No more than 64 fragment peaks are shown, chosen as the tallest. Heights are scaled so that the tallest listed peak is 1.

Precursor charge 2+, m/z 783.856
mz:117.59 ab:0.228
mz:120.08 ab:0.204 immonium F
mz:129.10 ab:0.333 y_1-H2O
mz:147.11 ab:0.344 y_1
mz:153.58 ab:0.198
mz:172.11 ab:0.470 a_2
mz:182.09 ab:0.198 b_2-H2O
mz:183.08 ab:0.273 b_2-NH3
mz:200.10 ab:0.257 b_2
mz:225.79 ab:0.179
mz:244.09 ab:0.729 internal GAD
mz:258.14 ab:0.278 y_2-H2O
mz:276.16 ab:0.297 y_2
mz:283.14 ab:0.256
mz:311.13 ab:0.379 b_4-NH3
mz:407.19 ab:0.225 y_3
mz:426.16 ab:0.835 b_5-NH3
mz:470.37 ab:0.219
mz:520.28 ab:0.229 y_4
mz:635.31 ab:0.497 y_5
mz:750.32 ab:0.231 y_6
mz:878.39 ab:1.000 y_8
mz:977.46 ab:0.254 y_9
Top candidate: QAGADFVGADDLMEK - 99%
PTMs: none | Formula: C66H103N17O25S | Calculated monoisotopic mass: 1565.7032 Da | Matched intensity: 87% | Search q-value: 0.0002 | Organism: Nitrospira moscoviensis | Neutral mass: 1565.697 Da | Stretches of unproven order: Q1-A2, G3-F6, G8-A9

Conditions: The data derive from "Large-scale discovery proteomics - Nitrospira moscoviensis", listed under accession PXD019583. organism=Nitrospira moscoviensis. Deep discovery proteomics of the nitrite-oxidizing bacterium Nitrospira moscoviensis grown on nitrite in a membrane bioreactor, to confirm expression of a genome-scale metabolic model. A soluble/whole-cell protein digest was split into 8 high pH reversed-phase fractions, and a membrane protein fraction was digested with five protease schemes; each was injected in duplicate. Sample conditions: run type: fraction series; strain: M-1; genome: NZ_CP011801.1; material: cells; medium: NOB mineral salts medium with nitrite; setting: membrane bioreactor, steady state; extract: soluble protein fraction, high pH reversed-phase fractionated; fraction: high pH fraction 2. The peptides come from proteins digested with trypsin. Measurements were performed with Q Exactive as the instrument.